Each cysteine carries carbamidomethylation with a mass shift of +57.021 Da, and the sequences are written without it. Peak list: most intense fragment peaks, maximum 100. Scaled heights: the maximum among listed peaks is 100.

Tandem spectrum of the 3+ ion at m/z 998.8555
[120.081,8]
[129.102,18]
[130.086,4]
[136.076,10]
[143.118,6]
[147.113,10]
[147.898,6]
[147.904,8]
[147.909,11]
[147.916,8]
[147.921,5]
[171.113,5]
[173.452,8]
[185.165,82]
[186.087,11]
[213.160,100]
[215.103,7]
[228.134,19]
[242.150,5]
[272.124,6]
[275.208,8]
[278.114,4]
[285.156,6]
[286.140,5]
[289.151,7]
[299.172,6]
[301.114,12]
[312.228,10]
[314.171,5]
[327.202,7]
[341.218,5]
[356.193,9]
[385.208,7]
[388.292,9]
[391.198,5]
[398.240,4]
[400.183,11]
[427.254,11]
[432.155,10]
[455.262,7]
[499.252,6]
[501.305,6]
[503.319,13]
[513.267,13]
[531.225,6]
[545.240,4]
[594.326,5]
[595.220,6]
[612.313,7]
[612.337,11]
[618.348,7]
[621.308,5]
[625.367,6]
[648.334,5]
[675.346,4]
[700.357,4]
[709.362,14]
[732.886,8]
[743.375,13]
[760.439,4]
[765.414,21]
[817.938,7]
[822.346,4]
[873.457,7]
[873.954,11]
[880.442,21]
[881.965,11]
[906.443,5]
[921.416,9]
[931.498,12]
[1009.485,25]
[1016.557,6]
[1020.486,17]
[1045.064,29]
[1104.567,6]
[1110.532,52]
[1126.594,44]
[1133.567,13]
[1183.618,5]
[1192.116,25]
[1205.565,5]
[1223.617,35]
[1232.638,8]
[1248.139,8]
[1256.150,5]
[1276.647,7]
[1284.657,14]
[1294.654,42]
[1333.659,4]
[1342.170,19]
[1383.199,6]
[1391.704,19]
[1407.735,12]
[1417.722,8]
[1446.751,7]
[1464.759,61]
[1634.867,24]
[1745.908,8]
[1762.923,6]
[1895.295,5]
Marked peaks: immonium F = 120.081, y1-18 = 129.102, y1-17 = 130.086, immonium Y = 136.076, int. GL-28 = 143.118, y1 = 147.113, int. GL = 171.113, a2 = 185.165, int. GQ = 186.087, b2 = 213.160, int. VD = 215.103, int. VQ = 228.134, int. GLA = 242.150, int. VDG = 272.124, y2 = 275.208, int. YGG = 278.114, int. VQG = 285.156, int. QGI = 299.172, int. DGQ = 301.114, b3 = 312.228, int. VVD = 314.171, int. GGLV = 327.202, int. LVQ = 341.218, int. QGIG = 356.193, y3 = 388.292, int. YGGL = 391.198, int. GLVQ = 398.240, int. VDGQ = 400.183, b4 = 427.254, int. DGQM = 432.155, y4 = 503.319, b6-18 = 594.326, y10^2+ = 612.313, b6 = 612.337, y5 = 618.348, y13^2+ = 732.886, b7 = 743.375, y6 = 765.414, y15^2+ = 817.938, y16-17^2+ = 873.457, y16-17^2+ isotope = 873.954, y7 = 880.442, y16^2+ = 881.965, b8 = 906.443, y17^2+ = 931.498, y8 = 1009.485, y19^2+ = 1016.557, b10 = 1020.486, y20^2+ = 1045.064, y9 = 1110.532, y21^2+ = 1126.594, b11 = 1133.567, y22^2+ = 1192.116, y10 = 1223.617, b12 = 1232.638, y23^2+ = 1256.150, y11-18 = 1276.647, y24^2+ = 1284.657, y11 = 1294.654, y25-17^2+ = 1333.659, y25^2+ = 1342.170, y26-17^2+ = 1383.199, y26^2+ = 1391.704, y12 = 1407.735, b14 = 1417.722, y13-18 = 1446.751, y13 = 1464.759, y15 = 1634.867, y16-17 = 1745.908, y16 = 1762.923
Candidate: LVVDGQMYGGLVQGIGLALTEDFDDLKK
Match confidence: confident
Mods: none
Precursor mass error: +0.9 ppm
Explained intensity: 84%
Backbone bonds with an ion: 26 of 27
Observed mass: 2993.545 Da
Order not fixed by the main ion series: L1-V2

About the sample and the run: The study's record names Sulfurospirillum multivorans and Sulfurospirillum cavolei NBRC 109482. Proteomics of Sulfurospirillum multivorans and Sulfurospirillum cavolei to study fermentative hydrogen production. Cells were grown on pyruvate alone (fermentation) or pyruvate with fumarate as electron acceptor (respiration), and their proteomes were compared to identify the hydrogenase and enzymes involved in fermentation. Recorded for this sample: material: cells; extract: crude extract, short SDS gel cleanup. Enzyme used for proteolysis: trypsin. Fragmentation: HCD; instrument: Orbitrap Fusion.